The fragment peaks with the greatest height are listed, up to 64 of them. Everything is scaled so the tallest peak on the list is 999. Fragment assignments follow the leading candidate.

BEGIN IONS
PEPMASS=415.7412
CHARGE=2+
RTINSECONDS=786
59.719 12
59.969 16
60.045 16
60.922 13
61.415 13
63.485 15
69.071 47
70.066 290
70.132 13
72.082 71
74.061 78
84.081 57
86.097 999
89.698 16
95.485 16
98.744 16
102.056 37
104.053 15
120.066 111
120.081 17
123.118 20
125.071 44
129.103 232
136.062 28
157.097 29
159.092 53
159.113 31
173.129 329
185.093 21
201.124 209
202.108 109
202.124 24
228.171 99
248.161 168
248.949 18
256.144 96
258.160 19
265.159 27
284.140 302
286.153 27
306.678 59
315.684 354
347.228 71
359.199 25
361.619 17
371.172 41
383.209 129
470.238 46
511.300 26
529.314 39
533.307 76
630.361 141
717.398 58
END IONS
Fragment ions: 60.045 [S immonium], 70.066 [P immonium], 72.082 [V immonium], 74.061 [T immonium], 84.081 [K-NH3 immonium], 86.097 [L/I immonium], 102.056 [y1-H2O], 120.066 [y1], 157.097 [int. SP-CO], 159.092 [W immonium], 173.129 [a2], 185.093 [int. SP], 201.124 [b2], 228.171 [int. VK], 248.161 [y2], 256.144 [int. PW-CO], 258.160 [int. WV-CO], 284.140 [int. PW], 286.153 [int. WV], 306.678 [y5-H2O^2], 315.684 [y5^2], 347.228 [y3], 359.199 [y6^2], 371.172 [int. SPW], 383.209 [int. PWV], 470.238 [int. SPWV], 511.300 [int. PWVK], 533.307 [y4], 630.361 [y5], 717.398 [y6]
Call: ISPWVKT 98%
Chemical formula: C40H63N9O10
Calculated mass: 829.4698 Da
Observed mass: 829.468 Da
Stretches of unproven order: none

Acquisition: E. coli reconstituted cell-free translation (37 °C, 3 h) with 500 µM Asp; products analysed by LC-MS/MS on a Q Exactive with ESI and a 12 cm column at room temperature, acetic acid mobile phase. Experimental condition: organism: none (cell-free translation system, Escherichia coli components); material: cell-free translation products (peptides). The protease used was trypsin. Acquisition details: instrument Q Exactive, fragmentation HCD.